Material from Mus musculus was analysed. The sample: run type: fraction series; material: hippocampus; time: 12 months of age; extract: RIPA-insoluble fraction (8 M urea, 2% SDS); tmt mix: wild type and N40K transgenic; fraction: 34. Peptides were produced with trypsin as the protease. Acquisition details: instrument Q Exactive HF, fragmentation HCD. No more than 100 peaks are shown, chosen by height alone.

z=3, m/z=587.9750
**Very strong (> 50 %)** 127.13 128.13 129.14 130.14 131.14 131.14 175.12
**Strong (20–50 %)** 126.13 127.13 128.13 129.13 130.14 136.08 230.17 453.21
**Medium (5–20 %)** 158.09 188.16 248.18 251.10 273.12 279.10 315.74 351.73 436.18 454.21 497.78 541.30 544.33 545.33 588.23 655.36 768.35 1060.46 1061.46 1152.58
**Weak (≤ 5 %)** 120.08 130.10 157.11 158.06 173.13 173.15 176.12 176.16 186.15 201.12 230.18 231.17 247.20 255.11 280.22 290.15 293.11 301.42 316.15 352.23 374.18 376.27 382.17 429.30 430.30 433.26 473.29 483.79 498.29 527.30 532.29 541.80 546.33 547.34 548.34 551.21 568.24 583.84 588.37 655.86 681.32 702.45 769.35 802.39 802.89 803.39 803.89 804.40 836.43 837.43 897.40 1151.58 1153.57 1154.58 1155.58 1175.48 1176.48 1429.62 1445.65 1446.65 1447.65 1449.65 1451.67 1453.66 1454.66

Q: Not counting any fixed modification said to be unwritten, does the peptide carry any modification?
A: Yes. What should be reported: a TMT 6/10/11-plex tag on the N-terminus and a TMT 6/10/11-plex tag on K1.

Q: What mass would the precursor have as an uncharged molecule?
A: A neutral mass of 1760.903 Da follows from (m/z − 1.00728) × 3.

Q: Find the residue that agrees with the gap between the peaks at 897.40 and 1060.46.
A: The spacing comes out at 163.06. That corresponds to tyrosine (Y), residue mass 163.06.

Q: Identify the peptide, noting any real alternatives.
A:
1. [+229.1629]-K[+229.1629]DYESLDYDR, 99%

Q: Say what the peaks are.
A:
  175.12 y1+
  290.15 y2+
  453.21 y3+
  568.24 y4+
  681.32 y5+
  768.35 y6+
  897.40 y7+
  1060.46 y8+
  1175.48 y9+
  702.45 b2+
  351.73 b2++
  433.26 b3++
  497.78 b4++
  541.30 b5++
  655.36 b7++
  157.11 y1-H2O+
  158.09 y1-NH3+
  273.12 y2-NH3+
  436.18 y3-NH3+
  551.21 y4-NH3+
  532.29 b5-H2O++
  173.13 internal-SL-CO
  201.12 internal-SL
  251.10 internal-DY-CO
  279.10 internal-DY
  293.11 internal-YE
  316.15 internal-SLD
  136.08 imm(Y)
  230.17 tag ion
  126.13 reporter
  127.13 reporter
  127.13 reporter
  128.13 reporter
  128.13 reporter
  129.13 reporter
  129.14 reporter
  130.14 reporter
  130.14 reporter
  131.14 reporter
  131.14 reporter
  176.12 y1+ 13C
  231.17 tag ion 13C
  352.23 b2++ 13C
  454.21 y3+ 13C
  498.29 b4++ 13C
  541.80 b5++ 13C
  655.86 b7++ 13C
  769.35 y6+ 13C
  1061.46 y8+ 13C
  1176.48 y9+ 13C